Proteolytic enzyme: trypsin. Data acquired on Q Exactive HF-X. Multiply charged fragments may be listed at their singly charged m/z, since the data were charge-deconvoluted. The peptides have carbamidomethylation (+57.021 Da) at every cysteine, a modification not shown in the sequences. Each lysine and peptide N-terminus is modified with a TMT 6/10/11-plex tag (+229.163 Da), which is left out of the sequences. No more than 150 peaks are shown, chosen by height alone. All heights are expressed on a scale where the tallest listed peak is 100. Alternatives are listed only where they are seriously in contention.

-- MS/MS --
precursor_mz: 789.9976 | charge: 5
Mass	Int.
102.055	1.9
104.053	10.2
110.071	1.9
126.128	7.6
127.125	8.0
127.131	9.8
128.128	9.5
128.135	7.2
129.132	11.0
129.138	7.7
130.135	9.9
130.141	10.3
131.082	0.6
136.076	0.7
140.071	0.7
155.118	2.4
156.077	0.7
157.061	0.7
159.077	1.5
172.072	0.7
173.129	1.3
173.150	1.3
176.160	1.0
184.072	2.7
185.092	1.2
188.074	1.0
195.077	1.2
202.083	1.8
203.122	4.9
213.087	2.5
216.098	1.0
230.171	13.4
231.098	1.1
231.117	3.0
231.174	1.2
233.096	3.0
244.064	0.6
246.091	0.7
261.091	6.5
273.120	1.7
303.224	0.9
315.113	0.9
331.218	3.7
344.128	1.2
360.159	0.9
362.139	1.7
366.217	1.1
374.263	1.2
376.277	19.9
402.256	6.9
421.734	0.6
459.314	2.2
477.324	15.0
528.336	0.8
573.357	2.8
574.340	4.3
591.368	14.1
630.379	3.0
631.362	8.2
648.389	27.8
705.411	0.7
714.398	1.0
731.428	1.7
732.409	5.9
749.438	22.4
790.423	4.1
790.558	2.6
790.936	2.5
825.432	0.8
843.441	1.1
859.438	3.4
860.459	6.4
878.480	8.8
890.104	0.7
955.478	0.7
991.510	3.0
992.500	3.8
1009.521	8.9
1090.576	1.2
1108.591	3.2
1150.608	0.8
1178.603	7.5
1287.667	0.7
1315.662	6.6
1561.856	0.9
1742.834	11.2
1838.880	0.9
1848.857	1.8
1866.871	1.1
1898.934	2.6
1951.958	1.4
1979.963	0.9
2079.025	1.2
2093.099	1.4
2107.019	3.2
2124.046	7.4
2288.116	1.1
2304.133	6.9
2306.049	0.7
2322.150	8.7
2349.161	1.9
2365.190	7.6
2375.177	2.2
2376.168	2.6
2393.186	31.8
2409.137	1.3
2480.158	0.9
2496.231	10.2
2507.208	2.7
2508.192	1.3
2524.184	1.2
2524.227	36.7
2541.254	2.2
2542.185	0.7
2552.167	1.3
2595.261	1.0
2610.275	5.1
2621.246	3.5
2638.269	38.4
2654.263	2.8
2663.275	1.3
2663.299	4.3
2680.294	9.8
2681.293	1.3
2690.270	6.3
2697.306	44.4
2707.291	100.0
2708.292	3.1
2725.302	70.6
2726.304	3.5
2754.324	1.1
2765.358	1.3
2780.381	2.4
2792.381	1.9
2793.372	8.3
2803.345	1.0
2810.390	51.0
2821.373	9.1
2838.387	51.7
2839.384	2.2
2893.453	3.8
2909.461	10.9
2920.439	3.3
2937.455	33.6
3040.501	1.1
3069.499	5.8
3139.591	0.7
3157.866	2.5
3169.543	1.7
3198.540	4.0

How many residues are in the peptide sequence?
Length: 33 residues.

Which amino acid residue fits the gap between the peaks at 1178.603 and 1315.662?
A residue mass of 137.059, that of histidine (H), matches the observed gap of 137.059.

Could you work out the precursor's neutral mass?
3944.952 Da, calculated as (m/z − 1.00728) × 5.

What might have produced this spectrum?
TAPSGSEYRHPGASDRPQPTAMNSIVMETGNTK
How sure: 0.99

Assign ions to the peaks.
y1 at 376.28, y2 at 477.32, y3 at 591.37, y4 at 648.39, y5 at 749.44, y6 at 878.48, y7 at 1009.52, y8 at 1108.59, b1 at 331.22, b2 at 402.26, b7 at 859.44, b9 at 1178.60, b10 at 1315.66, b15 at 1742.83, b16 at 1898.93, b18 at 2124.05, b20 at 2322.15, b21 at 2393.19, b22 at 2524.23, b23 at 2638.27, b24 at 2725.30, b25 at 2838.39, b26 at 2937.46, y2-H2O at 459.31, y3-H2O at 573.36, y3-NH3 at 574.34, y4-H2O at 630.38, y4-NH3 at 631.36, y5-H2O at 731.43, y5-NH3 at 732.41, y5-H2O^2 at 366.22, y7-H2O at 991.51, y7-NH3 at 992.50, y8-H2O at 1090.58, b18-NH3 at 2107.02, b20-H2O at 2304.13, b21-H2O at 2375.18, b22-NH3 at 2507.21, b23-NH3 at 2621.25, b24-H2O at 2707.29, b25-NH3 at 2821.37, b26-NH3 at 2920.44, a1 at 303.22, a2 at 374.26, a9 at 1150.61, a10 at 1287.67, a21 at 2365.19, a22 at 2496.23, a23 at 2610.28, a24 at 2697.31, a25 at 2810.39, a26 at 2909.46, int. AS-CO at 131.08, int. AS at 159.08, int. GN at 172.07, int. NS-H2O at 184.07, int. PS at 185.09, int. NS at 202.08, int. VM-CO at 203.12, int. ET-H2O at 213.09, int. NT at 216.10, int. ET at 231.10, int. VM at 231.12, int. ME-CO at 233.10, int. MN at 246.09, int. ME at 261.09, int. TGN at 273.12, int. MET-H2O at 344.13, int. VME at 360.16, int. MET at 362.14, imm. E at 102.06, imm. M at 104.05, imm. H at 110.07, imm. Y at 136.08, whole tag at 230.17, tag reporter at 126.13, tag reporter at 127.13, tag reporter at 127.13, tag reporter at 128.13, tag reporter at 128.14, tag reporter at 129.13, tag reporter at 129.14, tag reporter at 130.14, tag reporter at 130.14, whole tag isotope at 231.17, b21-H2O isotope at 2376.17, b22-NH3 isotope at 2508.19, b24-H2O isotope at 2708.29, b24 isotope at 2726.30, b25 isotope at 2839.38

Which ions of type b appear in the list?
b1, b2, b7, b9, b10, b15, b16, b18, b20, b21, b22, b23, b24, b25 and b26.

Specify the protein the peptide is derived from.
Pleiotropic regulator 1 (PLRG1, O43660), residues 141 to 173.

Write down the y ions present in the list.
y1, y2, y3, y4, y5, y6, y7 and y8.